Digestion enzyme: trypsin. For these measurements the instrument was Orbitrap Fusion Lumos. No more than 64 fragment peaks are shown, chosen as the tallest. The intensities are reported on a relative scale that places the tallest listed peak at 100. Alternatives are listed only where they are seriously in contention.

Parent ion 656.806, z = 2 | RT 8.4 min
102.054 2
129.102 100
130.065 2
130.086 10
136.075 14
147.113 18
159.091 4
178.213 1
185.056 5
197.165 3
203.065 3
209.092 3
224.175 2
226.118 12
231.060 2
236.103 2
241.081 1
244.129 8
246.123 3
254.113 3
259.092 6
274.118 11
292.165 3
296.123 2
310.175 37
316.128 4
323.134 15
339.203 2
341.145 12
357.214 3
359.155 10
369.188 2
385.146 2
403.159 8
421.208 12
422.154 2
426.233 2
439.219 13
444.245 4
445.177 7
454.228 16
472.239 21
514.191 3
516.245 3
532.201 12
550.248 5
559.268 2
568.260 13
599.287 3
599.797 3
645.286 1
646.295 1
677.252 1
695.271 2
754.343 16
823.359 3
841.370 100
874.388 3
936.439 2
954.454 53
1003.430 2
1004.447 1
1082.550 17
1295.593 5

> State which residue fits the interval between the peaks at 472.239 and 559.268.
Subtraction gives 87.029, which matches the residue mass of serine (S) (87.032).

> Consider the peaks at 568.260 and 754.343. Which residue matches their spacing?
Gap: 186.083 | Match: tryptophan (W) | Residue mass: 186.079

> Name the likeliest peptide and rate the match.
DDKISWEEYK, probability 99%

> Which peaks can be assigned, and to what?
| m/z | ion |
|---|---|
| 841.370 | y6 |
| 129.102 | y1-H2O |
| 954.454 | y7 |
| 310.175 | y2 |
| 472.239 | b4 |
| 147.113 | y1 |
| 1082.550 | y8 |
| 454.228 | b4-H2O |
| 754.343 | y5 |
| 136.075 | Y immonium |
| 439.219 | y3 |
| 568.260 | y4 |
| 341.145 | b3-H2O |
| 532.201 | int(SWEE) |
| 421.208 | y3-H2O |
| 274.118 | int(SW) |
| 359.155 | b3 |
| 130.086 | y1-NH3 |
| 403.159 | int(SWE) |
| 244.129 | int(DK) |
| 259.092 | int(EE) |
| 550.248 | y4-H2O |
| 159.091 | W immonium |
| 444.245 | a4 |
| 316.128 | int(WE) |
| 246.123 | int(SW-CO) |
| 599.287 | y9++ |
| 516.245 | int(ISWE) |
| 357.214 | int(DKI) |
| 292.165 | y2-H2O |
| 203.065 | a2 |
| 823.359 | y6-H2O |
| 874.388 | b7 |
| 1003.430 | b8 |
| 559.268 | b5 |
| 102.054 | E immonium |
| 231.060 | b2 |
| 422.154 | int(EEY) |
| 936.439 | y7-H2O |
| 241.081 | int(EE-H2O) |